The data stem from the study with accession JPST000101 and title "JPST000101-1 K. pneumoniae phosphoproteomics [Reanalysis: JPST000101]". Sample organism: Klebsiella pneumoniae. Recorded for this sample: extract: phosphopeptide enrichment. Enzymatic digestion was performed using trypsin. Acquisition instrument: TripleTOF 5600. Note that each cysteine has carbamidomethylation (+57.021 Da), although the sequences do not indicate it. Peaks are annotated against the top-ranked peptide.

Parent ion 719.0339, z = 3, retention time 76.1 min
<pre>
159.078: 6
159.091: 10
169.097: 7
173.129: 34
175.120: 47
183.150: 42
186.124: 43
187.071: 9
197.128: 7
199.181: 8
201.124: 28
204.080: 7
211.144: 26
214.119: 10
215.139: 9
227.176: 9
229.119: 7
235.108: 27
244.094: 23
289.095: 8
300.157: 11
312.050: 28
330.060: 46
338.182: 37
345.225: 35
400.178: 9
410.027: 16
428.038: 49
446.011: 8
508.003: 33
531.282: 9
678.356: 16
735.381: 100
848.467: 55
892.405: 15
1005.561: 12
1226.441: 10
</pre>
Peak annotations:
- 173.129: a2
- 175.120: y1
- 201.124: b2
- 289.095: int(CAG)
- 300.157: int(LGE)
- 345.225: y3
- 678.356: y6
- 735.381: y7
- 848.467: y8
Top hit: SLGEYSALVCAGVIGFADAVR
Match confidence: 0.90
Mods: only the fixed ones
Molecular formula: C95H151N25O30S
Matched intensity: 39%
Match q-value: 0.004
Measured neutral mass: 2154.080 Da
Termini: one end was not made by the enzyme
Order not fixed by the main ion series: S1-L2, G3-V13, F16-D18, A19-V20